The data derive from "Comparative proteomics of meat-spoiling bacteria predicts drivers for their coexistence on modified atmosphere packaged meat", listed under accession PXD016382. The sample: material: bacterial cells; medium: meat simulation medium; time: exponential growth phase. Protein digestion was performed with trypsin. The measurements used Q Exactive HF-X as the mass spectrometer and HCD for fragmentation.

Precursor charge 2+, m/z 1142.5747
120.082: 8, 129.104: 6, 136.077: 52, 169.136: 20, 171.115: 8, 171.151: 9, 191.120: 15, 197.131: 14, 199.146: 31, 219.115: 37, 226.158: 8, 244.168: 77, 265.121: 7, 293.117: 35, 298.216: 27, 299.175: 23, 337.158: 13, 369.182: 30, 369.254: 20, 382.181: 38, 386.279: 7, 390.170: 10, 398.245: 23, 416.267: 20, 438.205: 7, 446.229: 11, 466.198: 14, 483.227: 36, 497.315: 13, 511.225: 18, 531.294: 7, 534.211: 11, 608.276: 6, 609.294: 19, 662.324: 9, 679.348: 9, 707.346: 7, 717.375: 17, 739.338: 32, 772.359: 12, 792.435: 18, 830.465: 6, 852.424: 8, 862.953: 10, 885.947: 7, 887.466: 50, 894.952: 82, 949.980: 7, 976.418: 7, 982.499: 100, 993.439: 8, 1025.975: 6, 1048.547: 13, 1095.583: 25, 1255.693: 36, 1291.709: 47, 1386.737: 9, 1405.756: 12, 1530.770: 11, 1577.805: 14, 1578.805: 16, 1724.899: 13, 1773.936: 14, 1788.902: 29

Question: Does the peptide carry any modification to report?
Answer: The answer is no.

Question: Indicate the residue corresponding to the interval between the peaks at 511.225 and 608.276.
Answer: The observed gap, 97.051, agrees with the residue mass of proline (P), 97.053.

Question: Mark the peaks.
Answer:
244.168  y2
446.229  y4
609.294  y5
772.359  y6
982.499  y8
1095.583  y9
1291.709  y11
1405.756  y12
1577.805  y14
1773.936  y16
887.466  y16++
219.115  b2
382.181  b3
511.225  b4
608.276  b5
707.346  b6
993.439  b9
129.104  y1-H2O
226.158  y2-H2O
976.418  b9-NH3
191.120  a2
483.227  a4
679.348  a6
169.136  internal PV-CO
197.131  internal PV
265.121  internal YE-CO
293.117  internal YE
369.182  internal PVGD
390.170  internal YEP
739.338  internal PLYYSD
120.082  imm. F
136.077  imm. Y
1578.805  y14 iso1

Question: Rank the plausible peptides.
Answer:
#1 AFYEPVGDNPVLPLYYSDPK [firm, 99%]
Further peaks fit a co-eluting peptide: VVVAQPGTM(ox)MPSGALIWDGALR (2+), giving b2 199.146, b3 298.216, b4 369.254, y4 416.267, b5 497.315, y5 531.294, y6 717.375, y7 830.465, y12 1255.693, y13 1386.737, y17 1788.902